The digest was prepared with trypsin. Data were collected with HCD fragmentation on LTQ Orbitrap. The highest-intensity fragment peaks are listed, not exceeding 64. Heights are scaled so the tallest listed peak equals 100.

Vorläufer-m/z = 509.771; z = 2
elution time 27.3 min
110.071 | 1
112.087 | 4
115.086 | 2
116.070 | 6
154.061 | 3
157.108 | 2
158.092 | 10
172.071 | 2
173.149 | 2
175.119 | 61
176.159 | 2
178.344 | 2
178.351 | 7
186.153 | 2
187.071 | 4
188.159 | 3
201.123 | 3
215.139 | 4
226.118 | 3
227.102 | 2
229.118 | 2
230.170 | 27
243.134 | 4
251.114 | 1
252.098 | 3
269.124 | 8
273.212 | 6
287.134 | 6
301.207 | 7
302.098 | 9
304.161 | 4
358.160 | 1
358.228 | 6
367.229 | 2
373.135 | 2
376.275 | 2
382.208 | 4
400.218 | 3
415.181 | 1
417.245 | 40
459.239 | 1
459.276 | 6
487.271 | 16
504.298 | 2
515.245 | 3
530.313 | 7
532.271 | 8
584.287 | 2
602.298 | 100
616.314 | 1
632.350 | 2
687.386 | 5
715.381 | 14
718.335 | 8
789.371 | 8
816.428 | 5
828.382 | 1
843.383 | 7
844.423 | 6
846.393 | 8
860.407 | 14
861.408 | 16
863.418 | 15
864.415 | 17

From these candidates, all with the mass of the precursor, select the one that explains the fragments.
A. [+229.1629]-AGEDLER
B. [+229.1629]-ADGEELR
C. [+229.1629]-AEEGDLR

Answer A: [+229.1629]-AGEDLER. The b and y ion matches total 11 for A, 6 for B and 5 for C.

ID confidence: confident
Labelled peaks:
- 175.119: y1
- 304.161: y2
- 417.245: y3
- 532.271: y4
- 718.335: y6
- 301.207: b1
- 358.228: b2
- 487.271: b3
- 602.298: b4
- 715.381: b5
- 844.423: b6
- 157.108: y1-H2O
- 158.092: y1-NH3
- 287.134: y2-NH3
- 400.218: y3-NH3
- 515.245: y4-NH3
- 584.287: b4-H2O
- 273.212: a1
- 459.276: a3
- 687.386: a5
- 816.428: a6
- 187.071: internal GE
- 201.123: internal DL-CO
- 215.139: internal LE-CO
- 229.118: internal DL
- 243.134: internal LE
- 302.098: internal GED
- 358.160: internal EDL
- 415.181: internal GEDL
- 112.087: immonium R-NH3
- 230.170: whole tag